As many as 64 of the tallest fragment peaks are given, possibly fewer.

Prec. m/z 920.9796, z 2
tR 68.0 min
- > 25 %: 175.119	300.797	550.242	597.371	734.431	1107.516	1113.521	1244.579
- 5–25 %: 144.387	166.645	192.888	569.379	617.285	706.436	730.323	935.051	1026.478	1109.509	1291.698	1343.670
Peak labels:
175.12: y1 +R
550.24: y4 +C(cam)SQ
1107.52: y9
1244.58: y10 +H
1343.67: y11 +V
597.37: b6
734.43: b7 +H
1291.70: b12
569.38: a6
706.44: a7
Candidate sequences:
- KLGAQVHPFVVDC(cam)SQR | fairly confident
PTMs: carbamidomethylation on C13; Monoisotopic mass: 1839.9414 Da; Mass error: +1.8 ppm; Matched intensity: 65%; Bonds covered: 5 of 15; Stretches of unproven order: K1-Q5, P8-D12, C13-Q15

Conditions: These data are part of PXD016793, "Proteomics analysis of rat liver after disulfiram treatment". The biological material was derived from Rattus norvegicus. Sample details: strain: Sprague-Dawley; material: liver; treatment: disulfiram; dose: 100 mg/kg body weight; medium: standard diet; time: 12 weeks. Digestion was done with trypsin. Acquisition details: instrument Q Exactive, fragmentation HCD.